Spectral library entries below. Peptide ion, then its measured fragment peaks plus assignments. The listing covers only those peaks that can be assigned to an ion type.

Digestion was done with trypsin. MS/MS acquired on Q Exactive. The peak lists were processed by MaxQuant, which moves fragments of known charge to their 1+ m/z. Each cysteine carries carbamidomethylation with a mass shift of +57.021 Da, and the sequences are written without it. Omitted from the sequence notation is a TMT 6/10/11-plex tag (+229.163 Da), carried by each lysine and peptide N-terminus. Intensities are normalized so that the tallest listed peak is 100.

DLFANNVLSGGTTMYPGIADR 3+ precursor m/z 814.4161
120.0810 12 immonium F
136.0758 6 immonium Y
155.0815 7 internal PG
175.1190 30 y1
229.0931 5 internal NN
230.1701 10 tag ion
268.1655 7 internal PGI
345.1971 14 b1
361.1829 6 y3
430.2863 6 a2
454.2295 6 internal PGIAD
458.2811 27 b2
531.2885 6 y5
577.3549 6 a3
605.3497 62 b3
611.3148 8 y6-NH3
628.3413 51 y6
676.3873 50 b4
762.4349 5 a5
790.4295 45 b5
791.4031 15 y7
876.4781 14 a6
887.4453 16 b6-NH3
904.4727 100 b6
922.4445 15 y8
975.5460 7 a7
1003.5411 34 b7
1023.4923 13 y9
1116.6252 7 b8
1124.5414 4 y10
1181.5602 6 y11
1238.5834 11 y12
1307.6031 5 y13-H2O
1325.6150 16 y13
1438.6990 7 y14
Confidence: confident